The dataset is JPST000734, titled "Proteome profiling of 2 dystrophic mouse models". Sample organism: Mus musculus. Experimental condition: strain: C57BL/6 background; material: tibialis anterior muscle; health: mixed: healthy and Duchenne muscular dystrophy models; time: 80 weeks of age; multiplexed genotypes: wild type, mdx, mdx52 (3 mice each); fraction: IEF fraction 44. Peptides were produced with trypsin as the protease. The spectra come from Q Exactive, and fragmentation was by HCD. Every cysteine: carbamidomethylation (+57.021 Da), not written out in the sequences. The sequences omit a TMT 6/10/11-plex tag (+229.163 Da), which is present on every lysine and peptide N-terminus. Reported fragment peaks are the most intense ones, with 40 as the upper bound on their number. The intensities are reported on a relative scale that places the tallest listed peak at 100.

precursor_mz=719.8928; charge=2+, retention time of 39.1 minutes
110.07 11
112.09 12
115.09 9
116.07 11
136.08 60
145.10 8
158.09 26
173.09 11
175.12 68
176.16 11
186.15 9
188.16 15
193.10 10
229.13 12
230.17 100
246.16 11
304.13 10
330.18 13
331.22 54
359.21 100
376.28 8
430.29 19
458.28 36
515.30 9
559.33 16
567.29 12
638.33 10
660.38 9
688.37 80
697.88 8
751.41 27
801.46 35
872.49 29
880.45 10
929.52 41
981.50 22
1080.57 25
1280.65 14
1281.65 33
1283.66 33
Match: EVTELAGYTAR - 0.99
Modified residues: only the fixed ones; Formula: C60[13C]4H104N15[15N]O21; Monoisotopic mass: 1437.7666 Da; Error: +3.1 ppm; Explained intensity: 81%; Backbone bonds with an ion: 9 of 10; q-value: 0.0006; Order not shown by the fragments: Y8-T9
Ion assignments:
  112.09 R-NH3 immonium
  136.08 Y immonium
  145.10 internal-TA-CO
  158.09 y1-NH3
  173.09 internal-TA
  175.12 y1
  229.13 y2-NH3
  230.17 tag ion
  246.16 y2
  330.18 y3-NH3
  331.22 a1
  359.21 b1
  430.29 a2
  458.28 b2
  559.33 b3
  567.29 y5
  638.33 y6
  660.38 a4
  688.37 b4
  751.41 y7
  801.46 b5
  872.49 b6
  880.45 y8
  929.52 b7
  981.50 y9
  1080.57 y10